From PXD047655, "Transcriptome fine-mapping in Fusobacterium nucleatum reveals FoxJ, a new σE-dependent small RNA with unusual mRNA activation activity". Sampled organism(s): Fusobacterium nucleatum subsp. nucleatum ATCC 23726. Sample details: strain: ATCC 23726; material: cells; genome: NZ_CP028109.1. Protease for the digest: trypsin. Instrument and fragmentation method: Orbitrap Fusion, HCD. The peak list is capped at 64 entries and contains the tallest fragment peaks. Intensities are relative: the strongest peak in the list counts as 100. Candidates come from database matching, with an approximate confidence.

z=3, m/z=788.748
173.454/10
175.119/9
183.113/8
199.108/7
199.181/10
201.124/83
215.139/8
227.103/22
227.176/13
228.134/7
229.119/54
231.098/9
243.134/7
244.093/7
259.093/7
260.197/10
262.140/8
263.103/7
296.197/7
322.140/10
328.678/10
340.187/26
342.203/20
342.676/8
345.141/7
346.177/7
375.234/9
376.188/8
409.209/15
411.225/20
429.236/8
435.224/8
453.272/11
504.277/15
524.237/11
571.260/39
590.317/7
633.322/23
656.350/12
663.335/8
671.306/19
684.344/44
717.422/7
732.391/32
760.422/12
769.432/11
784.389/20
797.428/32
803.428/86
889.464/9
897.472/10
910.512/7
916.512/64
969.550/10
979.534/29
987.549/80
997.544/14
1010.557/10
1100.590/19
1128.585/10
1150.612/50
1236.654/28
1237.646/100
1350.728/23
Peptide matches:
1) REGNNLILSMPELILFDFDK (99%)
PTMs: none; Elemental formula: C107H170N26O32S; Theoretical neutral mass: 2363.2195 Da; Bonds covered: 13 of 19; Protein: OmpA family protein (ompF, D5RC11); Residues the ladder does not order: R1-N5, P11-E12, D19-K20
Fragment matches: y_2 262.140 | internal PEL 340.187 | b_6++ 342.676 | internal LFD 376.188 | y_3 409.209 | internal PELI 453.272 | y_4 524.237 | b_5 571.260 | a_6 656.350 | y_5 671.306 | b_6 684.344 | a_7 769.432 | y_6 784.389 | b_7 797.428 | y_7 897.472 | b_8 910.512 | a_9 969.550 | b_9-H2O 979.534 | b_9 997.544 | y_8 1010.557 | a_10 1100.590 | b_10 1128.585 | y_10 1236.654